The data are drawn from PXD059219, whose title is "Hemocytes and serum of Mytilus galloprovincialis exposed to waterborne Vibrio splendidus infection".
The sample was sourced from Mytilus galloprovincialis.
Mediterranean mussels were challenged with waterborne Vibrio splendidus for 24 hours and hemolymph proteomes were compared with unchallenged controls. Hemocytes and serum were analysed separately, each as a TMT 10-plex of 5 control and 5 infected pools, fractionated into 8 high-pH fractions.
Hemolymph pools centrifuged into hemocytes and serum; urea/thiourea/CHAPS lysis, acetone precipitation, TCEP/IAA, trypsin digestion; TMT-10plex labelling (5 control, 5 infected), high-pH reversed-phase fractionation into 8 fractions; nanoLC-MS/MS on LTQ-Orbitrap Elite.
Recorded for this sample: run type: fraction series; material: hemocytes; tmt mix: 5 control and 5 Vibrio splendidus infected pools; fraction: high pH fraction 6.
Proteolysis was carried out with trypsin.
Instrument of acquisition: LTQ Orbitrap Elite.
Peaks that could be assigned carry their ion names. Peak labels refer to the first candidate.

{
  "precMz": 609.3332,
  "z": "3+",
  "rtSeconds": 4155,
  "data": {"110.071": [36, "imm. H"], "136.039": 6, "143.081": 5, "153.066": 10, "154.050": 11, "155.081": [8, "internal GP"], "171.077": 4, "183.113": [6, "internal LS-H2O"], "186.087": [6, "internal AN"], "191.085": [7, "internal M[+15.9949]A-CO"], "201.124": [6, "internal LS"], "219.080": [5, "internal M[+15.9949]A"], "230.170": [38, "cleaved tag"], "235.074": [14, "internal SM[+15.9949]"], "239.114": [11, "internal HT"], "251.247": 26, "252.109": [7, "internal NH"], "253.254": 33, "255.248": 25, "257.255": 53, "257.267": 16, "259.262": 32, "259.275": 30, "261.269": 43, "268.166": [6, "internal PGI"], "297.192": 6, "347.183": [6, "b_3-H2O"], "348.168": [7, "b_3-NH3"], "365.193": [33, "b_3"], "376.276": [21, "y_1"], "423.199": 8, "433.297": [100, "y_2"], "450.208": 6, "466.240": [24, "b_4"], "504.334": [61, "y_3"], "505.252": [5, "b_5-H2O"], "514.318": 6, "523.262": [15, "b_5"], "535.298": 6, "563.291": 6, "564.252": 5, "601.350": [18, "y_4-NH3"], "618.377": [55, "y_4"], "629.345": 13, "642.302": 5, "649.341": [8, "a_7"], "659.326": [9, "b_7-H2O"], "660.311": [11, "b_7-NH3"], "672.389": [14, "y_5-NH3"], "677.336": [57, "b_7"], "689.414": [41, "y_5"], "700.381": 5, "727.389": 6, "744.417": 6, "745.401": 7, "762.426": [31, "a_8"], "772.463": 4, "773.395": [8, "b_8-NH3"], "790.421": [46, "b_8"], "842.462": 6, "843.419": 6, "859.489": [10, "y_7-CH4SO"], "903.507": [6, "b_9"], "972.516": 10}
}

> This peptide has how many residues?
A total of 16 residues.

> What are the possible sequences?
LNHTGPGILSM[+15.9949]ANAGK[+229.1629]
Match confidence: 0.99
Alternative assignments: none in contention

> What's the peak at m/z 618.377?
m/z 618.377 represents y_4, namely the last 4 residues (NAGK), charge 1+.